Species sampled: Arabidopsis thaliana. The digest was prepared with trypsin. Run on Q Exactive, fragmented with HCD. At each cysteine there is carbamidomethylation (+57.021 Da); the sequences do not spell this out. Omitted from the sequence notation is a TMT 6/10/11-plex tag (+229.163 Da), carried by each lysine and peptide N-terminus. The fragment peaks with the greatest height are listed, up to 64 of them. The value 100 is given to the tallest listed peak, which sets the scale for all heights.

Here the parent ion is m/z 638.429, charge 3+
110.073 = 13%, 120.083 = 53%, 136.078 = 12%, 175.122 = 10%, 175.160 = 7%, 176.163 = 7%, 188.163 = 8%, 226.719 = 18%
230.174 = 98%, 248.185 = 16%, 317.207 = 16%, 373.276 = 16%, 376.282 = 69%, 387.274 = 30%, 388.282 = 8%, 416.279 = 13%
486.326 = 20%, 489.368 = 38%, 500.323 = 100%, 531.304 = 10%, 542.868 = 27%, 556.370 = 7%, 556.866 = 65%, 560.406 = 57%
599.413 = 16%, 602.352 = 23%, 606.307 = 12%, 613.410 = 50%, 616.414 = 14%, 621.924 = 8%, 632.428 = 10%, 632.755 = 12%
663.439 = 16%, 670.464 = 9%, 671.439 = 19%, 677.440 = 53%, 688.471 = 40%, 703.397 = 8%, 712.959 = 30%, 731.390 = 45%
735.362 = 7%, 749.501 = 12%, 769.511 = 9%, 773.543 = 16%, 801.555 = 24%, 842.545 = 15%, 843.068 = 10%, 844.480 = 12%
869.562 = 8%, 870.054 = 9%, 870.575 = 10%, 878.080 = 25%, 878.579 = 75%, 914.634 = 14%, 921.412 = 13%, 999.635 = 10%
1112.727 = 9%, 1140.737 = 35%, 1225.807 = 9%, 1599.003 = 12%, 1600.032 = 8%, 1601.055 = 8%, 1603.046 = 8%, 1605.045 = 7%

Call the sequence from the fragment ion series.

Precursor at m/z 638.429 and 3+, hence neutral mass 1912.265 Da.

The y ladder begins at 19.018 (water plus a proton) and is read from the C-terminus:
y1 376.282: +357.264 = K(+229.16)
y2 489.368: +113.086 = L/I
y3 560.406: +71.038 = A
y4 688.471: +128.065 = Q
y5 801.555: +113.084 = L/I
y6 914.634: +113.079 = L/I
y8 1140.737: +226.103 = perhaps E + P (order unknown)
Mass difference, last y ion to MH+: 772.54 = an unread stretch

From a start of one proton (1.007), the b ions read from the N-terminal end:
b1 317.207: +316.200 = S with the terminal +229.16
b2 416.279: +99.072 = V
b3 773.543: +357.264 = K(+229.16)
b5 999.635: +226.092 = perhaps E + P (order unknown)
b6 1112.727: +113.092 = L/I
b7 1225.807: +113.080 = L/I

Reading, N- to C-terminus: SVK<gap 226.092>LLQALK (unresolved stretches are given as masses). Leu and Ile weigh the same, so both are written L.

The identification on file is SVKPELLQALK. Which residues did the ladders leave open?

PE accounts for the 226.092 gap (calc. 226.095).
Whole peptide: calculated 1912.233 Da, measured 1912.265.

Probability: 99%
Fragment matches:
b5^2+ 500.323
intact tag 230.174
y1 376.282
b6^2+ 556.866
y3 560.406
b8^2+ 677.440
b7^2+ 613.410
y4 688.471
y2 489.368
y8 1140.737
b3^2+ 387.274
b9^2+ 712.959
y5 801.555
y4-NH3 671.439
b1 317.207
b3 773.543
y6 914.634
b2 416.279
y9^2+ 749.501
prec-NH3^3+ 632.755
prec-H2O^3+ 632.428
b5 999.635
b6 1112.727
b7 1225.807
y4-H2O 670.464
a2 388.282